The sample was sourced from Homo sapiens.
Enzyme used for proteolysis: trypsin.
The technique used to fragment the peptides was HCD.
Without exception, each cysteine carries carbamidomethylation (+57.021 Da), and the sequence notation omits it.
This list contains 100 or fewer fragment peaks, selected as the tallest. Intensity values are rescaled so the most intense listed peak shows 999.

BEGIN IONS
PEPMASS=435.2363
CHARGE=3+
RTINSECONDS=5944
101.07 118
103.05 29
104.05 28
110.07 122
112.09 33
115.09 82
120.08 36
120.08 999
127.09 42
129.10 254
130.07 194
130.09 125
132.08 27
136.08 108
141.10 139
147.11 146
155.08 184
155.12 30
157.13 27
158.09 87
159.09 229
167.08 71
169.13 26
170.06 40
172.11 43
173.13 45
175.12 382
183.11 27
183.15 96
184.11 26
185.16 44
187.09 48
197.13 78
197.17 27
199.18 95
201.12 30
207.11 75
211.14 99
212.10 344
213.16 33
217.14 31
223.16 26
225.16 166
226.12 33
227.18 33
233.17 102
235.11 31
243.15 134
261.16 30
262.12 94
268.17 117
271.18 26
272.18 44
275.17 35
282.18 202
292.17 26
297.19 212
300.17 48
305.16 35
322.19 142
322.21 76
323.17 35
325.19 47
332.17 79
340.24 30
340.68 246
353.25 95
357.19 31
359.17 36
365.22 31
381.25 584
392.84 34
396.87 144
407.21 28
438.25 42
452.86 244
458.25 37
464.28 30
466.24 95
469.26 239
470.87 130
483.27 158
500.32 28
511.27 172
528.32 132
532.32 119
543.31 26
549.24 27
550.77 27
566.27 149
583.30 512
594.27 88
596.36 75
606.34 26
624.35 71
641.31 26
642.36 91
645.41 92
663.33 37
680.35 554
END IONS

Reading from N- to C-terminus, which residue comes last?
R, arginine.

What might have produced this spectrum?
LWGPGLPNFFR (confidence 99%)

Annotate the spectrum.
120.08 (Imm-F) | 680.35 (y5) | 583.30 (y4) | 175.12 (y1) | 212.10 (internal GPG) | 340.68 (y5++) | 469.26 (y3) | 159.09 (Imm-W) | 511.27 (b5) | 483.27 (a5) | 566.27 (y4-NH3) | 322.19 (y2) | 268.17 (internal PGL) | 158.09 (y1-NH3) | 332.17 (y5-NH3++) | 596.36 (a6) | 624.35 (b6) | 300.17 (b2) | 325.19 (internal LPN) | 272.18 (a2) | 663.33 (y5-NH3) | 359.17 (internal PNF) | 305.16 (y2-NH3) | 112.09 (Imm-R-NH3) | 357.19 (b3) | 365.22 (internal PGLP) | 606.34 (b6-H2O)

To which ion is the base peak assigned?
m/z 120.08 is labelled Imm-F, which refers to the immonium ion of phenylalanine.

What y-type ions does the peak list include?
y1, y2, y3, y4 and y5.

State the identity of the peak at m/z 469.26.
At m/z 469.26: y3, corresponding to the last 3 residues (FFR), charge 1+.